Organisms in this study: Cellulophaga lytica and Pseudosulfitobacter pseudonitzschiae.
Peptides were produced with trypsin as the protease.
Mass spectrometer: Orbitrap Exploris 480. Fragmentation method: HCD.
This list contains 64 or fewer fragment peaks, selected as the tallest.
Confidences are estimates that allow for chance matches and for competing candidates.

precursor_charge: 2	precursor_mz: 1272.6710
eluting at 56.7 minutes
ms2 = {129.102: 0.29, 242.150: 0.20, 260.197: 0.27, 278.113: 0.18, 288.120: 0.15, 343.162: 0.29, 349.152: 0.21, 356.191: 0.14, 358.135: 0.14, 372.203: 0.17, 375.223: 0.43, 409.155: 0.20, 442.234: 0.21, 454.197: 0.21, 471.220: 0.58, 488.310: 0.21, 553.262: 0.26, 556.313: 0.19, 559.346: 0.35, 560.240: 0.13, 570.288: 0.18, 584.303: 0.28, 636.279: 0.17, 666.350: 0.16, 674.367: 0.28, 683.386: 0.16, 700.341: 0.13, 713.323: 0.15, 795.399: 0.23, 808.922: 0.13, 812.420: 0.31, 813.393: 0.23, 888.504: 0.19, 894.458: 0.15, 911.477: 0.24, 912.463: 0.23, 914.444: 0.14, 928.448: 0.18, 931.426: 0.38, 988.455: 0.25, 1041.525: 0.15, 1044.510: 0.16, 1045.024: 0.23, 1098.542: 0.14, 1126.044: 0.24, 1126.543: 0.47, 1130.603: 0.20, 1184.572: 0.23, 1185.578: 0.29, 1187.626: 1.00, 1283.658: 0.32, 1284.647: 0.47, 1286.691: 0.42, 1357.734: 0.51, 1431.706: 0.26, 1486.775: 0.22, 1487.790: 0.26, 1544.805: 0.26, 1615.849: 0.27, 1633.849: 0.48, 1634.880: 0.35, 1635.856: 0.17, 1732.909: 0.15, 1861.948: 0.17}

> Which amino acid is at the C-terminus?
K, lysine.

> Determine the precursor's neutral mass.
Take the m/z, subtract 1.00728, multiply what remains by 2, and you get 2543.327 Da.

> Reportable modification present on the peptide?
No, none to report.

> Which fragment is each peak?
y2 +IK: 260.20
y3 +D: 375.22
y4 +I: 488.31
y5 +A: 559.35
y6 +D: 674.37
y8 +TL: 888.50
y10 +NQ: 1130.60
y11 +G: 1187.63
y12 +V: 1286.69
y13 +A: 1357.73
y14 +E: 1486.78
y15 +F: 1633.85
y16 +V: 1732.91
y17 +E: 1861.95
b2 +LQ: 242.15
b3 +N: 356.19
b4 +D: 471.22
b5 +L: 584.30
b7 +VE: 812.42
b8 +V: 911.48
y1-H2O: 129.10
b4-NH3: 454.20
b6-NH3: 666.35
b8-NH3: 894.46
b9-NH3: 1041.53
internal-NDL: 343.16
internal-QND: 358.14
y14 13C: 1487.79

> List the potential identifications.
LQNDLVEVFEAVGNQTLDAIDIK, probability 0.99

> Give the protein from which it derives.
Phosphoribosylamine--glycine ligase (purD, F0RHE9, Cellulophaga lytica), residues 306 to 328.

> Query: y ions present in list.
y2, y3, y4, y5, y6, y8, y10, y11, y12, y13, y14, y15, y16 and y17.